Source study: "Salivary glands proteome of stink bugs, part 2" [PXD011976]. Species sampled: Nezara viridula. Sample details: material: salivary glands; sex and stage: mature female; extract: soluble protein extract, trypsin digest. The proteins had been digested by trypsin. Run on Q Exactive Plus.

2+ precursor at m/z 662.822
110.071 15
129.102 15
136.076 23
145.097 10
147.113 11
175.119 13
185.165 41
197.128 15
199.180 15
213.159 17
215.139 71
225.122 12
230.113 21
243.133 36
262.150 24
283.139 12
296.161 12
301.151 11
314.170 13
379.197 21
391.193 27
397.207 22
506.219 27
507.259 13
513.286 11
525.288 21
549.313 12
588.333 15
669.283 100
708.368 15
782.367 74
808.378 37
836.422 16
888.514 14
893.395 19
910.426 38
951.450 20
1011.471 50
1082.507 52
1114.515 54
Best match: ELATQIYDESR
Confidence in the match: high, 99%
Other candidates: none in contention
Theoretical neutral mass: 1323.6307 Da; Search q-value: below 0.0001; Protein's organism: Nezara viridula; Measured neutral mass: 1323.629 Da; Residues the ladder does not order: E1-L2
Ion assignments:
mz,ion
136.076,Imm-Y
175.119,y1
215.139,a2
225.122,b2-18
230.113,internal TQ
243.133,b2
262.150,y2
283.139,internal ATQ-18
296.161,b3-18
301.151,internal ATQ
314.170,b3
391.193,y3
397.207,b4-18
506.219,y4
669.283,y5
782.367,y6
893.395,y7-17
910.426,y7
1011.471,y8
1082.507,y9